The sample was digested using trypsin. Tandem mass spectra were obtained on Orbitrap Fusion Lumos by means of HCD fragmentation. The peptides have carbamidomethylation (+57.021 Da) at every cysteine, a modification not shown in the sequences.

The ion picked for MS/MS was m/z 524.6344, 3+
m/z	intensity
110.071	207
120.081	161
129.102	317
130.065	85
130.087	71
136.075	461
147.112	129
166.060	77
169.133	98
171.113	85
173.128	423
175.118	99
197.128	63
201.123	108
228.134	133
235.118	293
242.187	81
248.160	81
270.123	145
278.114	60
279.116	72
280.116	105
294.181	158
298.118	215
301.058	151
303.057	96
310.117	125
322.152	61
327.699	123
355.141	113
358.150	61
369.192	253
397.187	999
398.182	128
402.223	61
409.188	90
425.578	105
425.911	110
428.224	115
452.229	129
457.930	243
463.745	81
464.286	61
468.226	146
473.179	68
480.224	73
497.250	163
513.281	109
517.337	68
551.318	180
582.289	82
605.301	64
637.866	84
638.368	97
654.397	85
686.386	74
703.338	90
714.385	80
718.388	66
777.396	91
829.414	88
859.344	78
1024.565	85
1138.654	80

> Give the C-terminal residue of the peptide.
The residue is lysine (K).

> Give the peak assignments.
147.112: y1+, 248.160: y2+, 517.337: y5+, 654.397: y6+, 327.699: y6++, 1024.565: y10+, 637.866: y12++, 425.578: y12+++, 686.386: y13++, 457.930: y13+++, 201.123: b2+, 129.102: y1-H2O+, 130.087: y1-NH3+, 173.128: a2+, 110.071: Imm-H, 425.911: y12+++ M+1, 638.368: y12++ M+1

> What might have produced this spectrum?
TVPHLADAIHAVVTK 99%